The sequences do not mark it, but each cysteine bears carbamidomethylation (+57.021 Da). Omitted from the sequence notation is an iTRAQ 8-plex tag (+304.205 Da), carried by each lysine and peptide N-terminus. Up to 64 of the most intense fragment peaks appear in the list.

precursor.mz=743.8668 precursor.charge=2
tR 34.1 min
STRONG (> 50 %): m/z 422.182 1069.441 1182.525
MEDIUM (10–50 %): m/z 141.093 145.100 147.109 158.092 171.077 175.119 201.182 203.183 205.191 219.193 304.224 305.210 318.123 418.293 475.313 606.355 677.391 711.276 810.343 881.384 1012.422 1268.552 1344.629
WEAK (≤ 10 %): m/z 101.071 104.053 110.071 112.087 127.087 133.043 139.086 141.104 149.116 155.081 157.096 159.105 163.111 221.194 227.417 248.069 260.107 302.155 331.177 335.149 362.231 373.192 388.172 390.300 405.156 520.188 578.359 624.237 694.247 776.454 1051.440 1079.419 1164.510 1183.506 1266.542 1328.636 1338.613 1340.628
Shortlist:
  LGMAVSSDSCR: near certain, 99%
PTMs: only the fixed ones; Share of listed intensity explained: 56%; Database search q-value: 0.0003; Measured neutral mass: 1485.719 Da; Stretches of unproven order: S7-D8
Assignments: 104.053 [imm. M], 112.087 [imm. R-NH3], 133.043 [imm. C(cam)], 158.092 [y1-NH3], 175.119 [y1], 248.069 [int(SC)], 260.107 [int(GMA)], 302.155 [int(MAV)], 305.210 [tag ion], 318.123 [y2-NH3], 335.149 [y2], 390.300 [a1], 405.156 [y3-NH3], 418.293 [b1], 422.182 [y3], 475.313 [b2], 520.188 [y4-NH3], 578.359 [a3], 606.355 [b3], 624.237 [y5], 677.391 [b4], 694.247 [y6-NH3], 711.276 [y6], 776.454 [b5], 810.343 [y7], 881.384 [y8], 1012.422 [y9], 1051.440 [y10-H2O], 1069.441 [y10]

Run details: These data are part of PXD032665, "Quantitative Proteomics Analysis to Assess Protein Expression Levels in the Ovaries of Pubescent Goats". The sample was sourced from Capra hircus. Proteins were cut into peptides with trypsin. MS used: Q Exactive HF.